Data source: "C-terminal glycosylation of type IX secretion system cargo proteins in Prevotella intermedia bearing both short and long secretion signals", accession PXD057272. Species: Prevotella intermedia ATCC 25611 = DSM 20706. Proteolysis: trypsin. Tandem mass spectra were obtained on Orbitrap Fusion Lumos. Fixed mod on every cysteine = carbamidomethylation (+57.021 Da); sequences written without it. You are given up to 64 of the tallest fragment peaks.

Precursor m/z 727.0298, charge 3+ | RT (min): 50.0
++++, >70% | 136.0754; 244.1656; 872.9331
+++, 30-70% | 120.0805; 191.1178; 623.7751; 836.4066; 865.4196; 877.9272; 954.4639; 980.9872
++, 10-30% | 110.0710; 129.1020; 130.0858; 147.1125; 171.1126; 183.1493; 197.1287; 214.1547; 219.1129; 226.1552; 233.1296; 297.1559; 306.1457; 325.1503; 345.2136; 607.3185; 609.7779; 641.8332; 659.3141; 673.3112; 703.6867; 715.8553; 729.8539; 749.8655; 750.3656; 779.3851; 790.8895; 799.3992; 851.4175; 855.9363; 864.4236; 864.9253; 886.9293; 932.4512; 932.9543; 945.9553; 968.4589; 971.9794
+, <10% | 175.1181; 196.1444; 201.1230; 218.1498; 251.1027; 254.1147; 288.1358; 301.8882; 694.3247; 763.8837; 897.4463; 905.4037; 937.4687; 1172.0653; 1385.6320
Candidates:
  AFSYLVLGNGGEVIVNTYPK + a calcium ion in place of two protons (+37.947 Da) (site open) | toss-up, 40%
Observed mass: 2178.068 Da
Ions assigned:
244.1656: y2+
136.0754: imm Y
120.0805: imm F
191.1178: a2+
980.9872: y18++
147.1125: y1+
129.1020: y1-H2O+
226.1552: y2-H2O+
799.3992: y15++
219.1129: b2+
750.3656: y14++ isotope
855.9363: y16++
790.8895: y15-NH3++
130.0858: y1-NH3+
971.9794: y18-H2O++
306.1457: b3+
749.8655: y14++
288.1358: b3-H2O+
937.4687: y17++
1385.6320: y13+